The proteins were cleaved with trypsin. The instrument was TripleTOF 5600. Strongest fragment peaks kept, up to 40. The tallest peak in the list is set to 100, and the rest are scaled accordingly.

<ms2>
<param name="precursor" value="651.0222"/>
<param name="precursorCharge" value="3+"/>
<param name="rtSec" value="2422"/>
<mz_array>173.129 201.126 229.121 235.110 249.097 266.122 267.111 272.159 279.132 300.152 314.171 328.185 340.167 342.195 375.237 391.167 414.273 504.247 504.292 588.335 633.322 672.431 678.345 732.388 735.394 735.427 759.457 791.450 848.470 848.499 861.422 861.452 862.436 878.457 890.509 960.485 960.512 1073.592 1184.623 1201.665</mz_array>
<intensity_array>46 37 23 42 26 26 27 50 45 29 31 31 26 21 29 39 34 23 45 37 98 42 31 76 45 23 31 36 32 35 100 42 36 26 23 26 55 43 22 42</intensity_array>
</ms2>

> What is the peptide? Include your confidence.
TVAVLEHQLVEVEETVR 99%

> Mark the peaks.
173.129 is a2+ | 201.126 is b2+ | 229.121 is int. VE | 249.097 is int. EH-H2O | 267.111 is int. EH | 272.159 is b3+ | 328.185 is int. VEV | 375.237 is y3+ | 633.322 is y5+ | 732.388 is y6+ | 861.422 is y7+ | 861.452 is b8-NH3+ | 878.457 is b8+ | 960.512 is y8+ | 1073.592 is y9+ | 1184.623 is y10-NH3+ | 1201.665 is y10+

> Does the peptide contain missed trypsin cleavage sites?
No.

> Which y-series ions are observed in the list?
y3, y5, y6, y7, y8, y9 and y10.

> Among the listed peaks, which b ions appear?
b2, b3 and b8.

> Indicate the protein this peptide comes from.
Tripartite motif-containing protein 72 (Trim72, Q1XH17), residues 150 to 166.